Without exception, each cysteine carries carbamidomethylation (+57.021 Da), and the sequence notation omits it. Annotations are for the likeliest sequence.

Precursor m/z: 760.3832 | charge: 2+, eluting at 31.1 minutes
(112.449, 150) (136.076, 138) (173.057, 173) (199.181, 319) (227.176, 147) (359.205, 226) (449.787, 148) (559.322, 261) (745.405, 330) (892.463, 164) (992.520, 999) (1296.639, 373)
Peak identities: y10 = 992.520, b2 +DG = 173.057
ID: DGANGIP[Oxidation]GP[Oxidation]IGPP[Oxidation]GPR (10%); DGANGIP[Oxidation]GPIGP[Oxidation]P[Oxidation]GPR (10%); DGANGIP[Oxidation]GPIGPP[Oxidation]GP[Oxidation]R (10%)
Positional isomers that this scan does not fully resolve.
Measured neutral mass: 1518.752 Da

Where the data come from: The biological material was derived from Homo sapiens. Conditions of this sample: material: articular cartilage; extract: middle zone. The proteins had been digested by trypsin. Data acquired on Q Exactive.